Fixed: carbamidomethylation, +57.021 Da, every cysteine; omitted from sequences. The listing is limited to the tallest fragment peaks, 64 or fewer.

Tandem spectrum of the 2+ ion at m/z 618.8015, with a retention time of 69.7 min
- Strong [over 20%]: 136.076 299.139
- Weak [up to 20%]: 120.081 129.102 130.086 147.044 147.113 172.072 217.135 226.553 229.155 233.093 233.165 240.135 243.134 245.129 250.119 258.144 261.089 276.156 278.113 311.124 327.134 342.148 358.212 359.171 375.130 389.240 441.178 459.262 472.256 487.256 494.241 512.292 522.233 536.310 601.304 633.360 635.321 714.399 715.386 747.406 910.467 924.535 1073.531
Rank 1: YYYNPFIEK
Confidence: 99%
Formula: C62H81N11O16 | Precursor error: +1.8 ppm | Backbone bonds with an ion: 8 of 8
Fragment matches: immonium F 120.081; y1-H2O 129.102; y1-NH3 130.086; immonium Y 136.076; y1 147.113; internal PF-CO 217.135; internal IE 243.134; internal PF 245.129; internal YN-CO 250.119; y2-H2O 258.144; y2 276.156; internal YN 278.113; a2 299.139; b2 327.134; internal PFI 358.212; internal NPF 359.171; y3 389.240; internal YYN 441.178; internal NPFI 472.256; internal PFIE 487.256; internal YNPF 522.233; y4 536.310; y5 633.360; y6 747.406; y7 910.467; y8 1073.531

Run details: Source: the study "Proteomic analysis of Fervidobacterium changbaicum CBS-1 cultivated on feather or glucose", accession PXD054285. Sampled organism(s): Fervidobacterium changbaicum. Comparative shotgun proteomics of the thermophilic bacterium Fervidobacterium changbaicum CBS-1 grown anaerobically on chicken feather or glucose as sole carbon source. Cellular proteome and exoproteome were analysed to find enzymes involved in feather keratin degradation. Experimental condition: strain: CBS-1; genome: CP026721. Proteins were proteolysed with trypsin. The instrument used was Orbitrap Exploris 480.